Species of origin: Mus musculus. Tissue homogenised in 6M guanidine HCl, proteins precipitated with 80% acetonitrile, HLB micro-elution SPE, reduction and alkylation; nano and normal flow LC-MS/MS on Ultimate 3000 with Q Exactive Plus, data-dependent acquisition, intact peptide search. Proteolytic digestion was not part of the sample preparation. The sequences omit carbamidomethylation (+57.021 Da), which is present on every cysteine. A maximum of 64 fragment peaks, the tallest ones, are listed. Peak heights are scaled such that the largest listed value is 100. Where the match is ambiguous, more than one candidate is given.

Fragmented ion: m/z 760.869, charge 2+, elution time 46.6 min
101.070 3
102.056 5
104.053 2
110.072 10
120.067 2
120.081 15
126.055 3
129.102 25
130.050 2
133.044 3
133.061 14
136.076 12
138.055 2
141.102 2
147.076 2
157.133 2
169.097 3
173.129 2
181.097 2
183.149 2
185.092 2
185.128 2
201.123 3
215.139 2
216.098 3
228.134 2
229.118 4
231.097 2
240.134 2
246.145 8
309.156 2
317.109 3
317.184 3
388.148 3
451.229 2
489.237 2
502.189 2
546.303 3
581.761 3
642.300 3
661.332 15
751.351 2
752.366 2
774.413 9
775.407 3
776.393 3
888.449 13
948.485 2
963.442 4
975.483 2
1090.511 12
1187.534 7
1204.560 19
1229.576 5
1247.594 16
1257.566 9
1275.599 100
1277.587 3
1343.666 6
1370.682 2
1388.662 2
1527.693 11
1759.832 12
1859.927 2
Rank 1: FRELDINSDNAIN
Probability: 99%
PTMs: none
Formula: C64H101N19O24
Theoretical neutral mass: 1519.7267 Da
Explained intensity: 64%
Backbone bonds with an ion: 9 of 12
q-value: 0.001
Source protein: Protein S100-A8 (S100a8, P27005)
Precursor neutral mass: 1519.723 Da
Peak labels:
- imm(E), 102.056
- imm(F), 120.081
- y1+, 133.061
- int(AI-CO), 157.133
- int(AI), 185.128
- y2-H2O+, 228.134
- y2-NH3+, 229.118
- y2+, 246.145
- int(NSD), 317.109
- y3+, 317.184
- int(SDNA), 388.148
- b4+, 546.303
- b5+, 661.332
- precursor-NH3++, 752.366
- b6+, 774.413
- b7+, 888.449
- b8+, 975.483
- b9+, 1090.511
- b10-NH3+, 1187.534
- b10+, 1204.560
- a11+, 1247.594
- b11-H2O+, 1257.566
- b11+, 1275.599
- b12-H2O+, 1370.682
- b12+, 1388.662